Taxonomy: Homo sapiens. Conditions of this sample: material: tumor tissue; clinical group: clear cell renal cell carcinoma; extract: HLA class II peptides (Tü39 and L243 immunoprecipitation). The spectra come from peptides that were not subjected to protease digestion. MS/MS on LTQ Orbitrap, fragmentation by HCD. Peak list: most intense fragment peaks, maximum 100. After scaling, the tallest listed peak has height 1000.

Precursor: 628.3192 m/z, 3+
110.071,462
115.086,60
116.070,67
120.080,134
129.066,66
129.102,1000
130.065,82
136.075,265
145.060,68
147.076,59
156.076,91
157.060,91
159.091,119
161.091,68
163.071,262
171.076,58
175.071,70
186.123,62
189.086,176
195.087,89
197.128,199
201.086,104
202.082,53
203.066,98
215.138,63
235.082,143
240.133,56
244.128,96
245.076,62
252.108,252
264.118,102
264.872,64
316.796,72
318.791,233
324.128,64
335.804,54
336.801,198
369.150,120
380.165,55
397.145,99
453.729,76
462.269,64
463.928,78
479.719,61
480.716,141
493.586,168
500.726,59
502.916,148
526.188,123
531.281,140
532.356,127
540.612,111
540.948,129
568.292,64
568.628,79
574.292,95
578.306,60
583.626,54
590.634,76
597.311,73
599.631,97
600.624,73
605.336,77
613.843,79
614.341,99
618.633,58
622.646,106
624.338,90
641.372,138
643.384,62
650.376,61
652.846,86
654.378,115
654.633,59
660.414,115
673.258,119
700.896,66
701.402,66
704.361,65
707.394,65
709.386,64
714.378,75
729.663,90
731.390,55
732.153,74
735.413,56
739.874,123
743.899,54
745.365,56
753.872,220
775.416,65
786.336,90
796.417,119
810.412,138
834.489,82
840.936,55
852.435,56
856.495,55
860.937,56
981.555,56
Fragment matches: 110.071 is immonium H; 120.080 is immonium F; 145.060 is y2-H2O; 163.071 is y2; 175.071 is a2; 203.066 is b2; 264.118 is y3; 324.128 is GHE internal; 369.150 is a4; 397.145 is b4; 526.188 is b5; 622.646 is precursor-NH3+++; 673.258 is b6; 743.899 is y13++; 745.365 is b13-NH3++; 753.872 is b13++; 786.336 is b7; 810.412 is b14++; 840.936 is y15++; 852.435 is y8-H2O; 860.937 is b15++
Plausible peptides: {"SDGHEFIVKREHALTSG": "99%"}
Modified residues: none | Formula: C81H127N25O27 | Explained intensity: 24% | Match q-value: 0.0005 | Residues whose order the peaks leave open: S1-D2, G3-H4, V8-A13, S16-G17